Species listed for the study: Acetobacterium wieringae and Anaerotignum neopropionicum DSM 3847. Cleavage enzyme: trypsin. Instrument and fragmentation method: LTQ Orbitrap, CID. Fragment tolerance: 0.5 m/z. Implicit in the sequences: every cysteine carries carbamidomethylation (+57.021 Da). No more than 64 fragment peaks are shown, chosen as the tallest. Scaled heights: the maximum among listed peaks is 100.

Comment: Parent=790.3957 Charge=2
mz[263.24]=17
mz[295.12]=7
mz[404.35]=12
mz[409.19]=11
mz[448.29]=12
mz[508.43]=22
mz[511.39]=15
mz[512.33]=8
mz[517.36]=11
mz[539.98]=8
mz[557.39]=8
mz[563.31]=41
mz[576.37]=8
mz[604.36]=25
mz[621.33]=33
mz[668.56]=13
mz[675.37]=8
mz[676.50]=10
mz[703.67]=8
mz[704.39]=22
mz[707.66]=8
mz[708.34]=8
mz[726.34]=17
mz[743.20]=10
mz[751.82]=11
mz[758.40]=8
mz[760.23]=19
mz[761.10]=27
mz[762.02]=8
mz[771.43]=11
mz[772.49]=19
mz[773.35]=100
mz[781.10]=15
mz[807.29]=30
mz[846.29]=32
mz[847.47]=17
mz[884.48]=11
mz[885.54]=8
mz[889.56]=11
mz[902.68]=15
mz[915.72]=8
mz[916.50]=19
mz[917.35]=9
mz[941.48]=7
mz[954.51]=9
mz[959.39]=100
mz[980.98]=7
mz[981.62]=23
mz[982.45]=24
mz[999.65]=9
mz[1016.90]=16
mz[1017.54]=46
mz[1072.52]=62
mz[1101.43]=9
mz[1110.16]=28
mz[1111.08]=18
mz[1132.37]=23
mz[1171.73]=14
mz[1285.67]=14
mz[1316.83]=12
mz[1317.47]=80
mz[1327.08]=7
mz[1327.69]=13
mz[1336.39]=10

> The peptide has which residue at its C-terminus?
Phenylalanine (F).

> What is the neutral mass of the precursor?
The m/z less the proton mass (1.00728), all multiplied by 2, is 1578.777 Da.

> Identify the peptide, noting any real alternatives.
M[+15.9949]FNVLGEPIDGKPF (99%)

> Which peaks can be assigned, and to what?
263.24	y2
448.29	y4
563.31	y5
676.50	y6
773.35	y7
959.39	y9
1072.52	y10
1171.73	y11
1285.67	y12
295.12	b2
409.19	b3
621.33	b5
807.29	b7
1017.54	b9
1132.37	b10
1317.47	b12
884.48	y8-H2O
941.48	y9-H2O
604.36	b5-NH3